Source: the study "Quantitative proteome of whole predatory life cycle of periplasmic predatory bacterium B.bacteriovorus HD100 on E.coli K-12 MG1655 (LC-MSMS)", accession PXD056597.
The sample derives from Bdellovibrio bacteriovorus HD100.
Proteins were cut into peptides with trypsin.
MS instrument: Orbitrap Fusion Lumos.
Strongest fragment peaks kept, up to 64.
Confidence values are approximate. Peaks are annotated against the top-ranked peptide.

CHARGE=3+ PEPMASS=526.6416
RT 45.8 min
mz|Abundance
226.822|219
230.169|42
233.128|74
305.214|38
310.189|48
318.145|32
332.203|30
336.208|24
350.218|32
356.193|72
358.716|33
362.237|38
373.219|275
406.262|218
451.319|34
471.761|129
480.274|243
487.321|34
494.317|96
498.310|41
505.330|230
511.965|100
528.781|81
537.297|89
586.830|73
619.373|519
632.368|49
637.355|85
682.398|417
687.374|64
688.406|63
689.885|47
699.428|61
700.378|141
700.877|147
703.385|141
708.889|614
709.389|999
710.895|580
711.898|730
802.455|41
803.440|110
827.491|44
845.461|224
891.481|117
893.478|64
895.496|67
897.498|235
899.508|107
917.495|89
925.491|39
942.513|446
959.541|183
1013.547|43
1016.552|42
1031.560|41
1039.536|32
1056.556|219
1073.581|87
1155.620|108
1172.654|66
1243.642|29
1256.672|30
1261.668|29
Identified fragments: 373.219 [y3 +PTR] | 699.428 [y6 +GIR] | 350.218 [y6++] | 959.541 [y8 +PY] | 480.274 [y8++] | 1073.581 [y9 +N] | 537.297 [y9++] | 1172.654 [y10 +V] | 586.830 [y10++] | 406.262 [b1 +(+304.21)-T] | 505.330 [b2 +V] | 619.373 [b3 +N] | 356.193 [y3-NH3] | 682.398 [y6-NH3] | 845.461 [y7-NH3] | 942.513 [y8-NH3] | 471.761 [y8-NH3++] | 1056.556 [y9-NH3] | 528.781 [y9-NH3++] | 1155.620 [y10-NH3] | 487.321 [b2-H2O] | 318.145 [internal-PYG] | 305.214 [intact tag]
Candidate sequences:
  (+304.21)-TVNPYGIRPTR 99%
PTMs: a TMTpro tag on the N-terminus
Molecular formula: C64[13C]7H117N19[15N]2O19
Calculated mass: 1576.9010 Da
Precursor error: +1.2 ppm
Intensity explained: 41%
Source protein: Uncharacterized protein (Bd2443, Q6MKF1)
Residues: 257-267
Species: Bdellovibrio bacteriovorus
Measured neutral mass: 1576.903 Da
Order not fixed by the main ion series: P4-Y5, G6-R8, P9-R11